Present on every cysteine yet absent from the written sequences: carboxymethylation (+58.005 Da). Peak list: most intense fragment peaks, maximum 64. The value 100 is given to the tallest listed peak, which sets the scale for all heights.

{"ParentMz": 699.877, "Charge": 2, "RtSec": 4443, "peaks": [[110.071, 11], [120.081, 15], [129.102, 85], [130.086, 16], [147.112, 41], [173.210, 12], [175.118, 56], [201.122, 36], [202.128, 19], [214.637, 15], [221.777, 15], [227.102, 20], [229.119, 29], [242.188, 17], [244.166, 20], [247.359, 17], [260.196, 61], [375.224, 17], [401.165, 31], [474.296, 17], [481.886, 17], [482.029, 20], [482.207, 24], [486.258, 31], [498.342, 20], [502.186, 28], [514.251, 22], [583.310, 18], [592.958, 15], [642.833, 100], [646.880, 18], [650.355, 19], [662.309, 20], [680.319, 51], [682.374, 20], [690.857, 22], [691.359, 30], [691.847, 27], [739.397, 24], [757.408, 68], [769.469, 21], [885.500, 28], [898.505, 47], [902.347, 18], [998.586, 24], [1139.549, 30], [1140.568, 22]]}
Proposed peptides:
  VEGDLKGPEVDIK: tentative
  VEGDLKGPEVDLK: tentative
The sequence fits with Ile and with Leu.
Measured neutral mass: 1397.739 Da
Explained peaks (best match): 147.112: y1; 260.196: y2; 375.224: y3; 474.296: y4; 757.408: y7; 885.500: y8; 998.586: y9; 229.119: b2; 401.165: b4; 514.251: b5; 1139.549: b11; 129.102: y1-H2O; 130.086: y1-NH3; 242.188: y2-H2O; 682.374: y6-H2O; 739.397: y7-H2O; 201.122: a2; 486.258: a5; 691.359: prec-NH3++

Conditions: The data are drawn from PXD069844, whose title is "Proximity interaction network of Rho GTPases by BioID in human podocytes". The analysed material came from Homo sapiens. The sample: material: immortalized podocytes, streptavidin pulldown; treatment: BioID bait Rac1; genotype: wild type. Digestion protease: trypsin. Mass spectrometer: Orbitrap Fusion.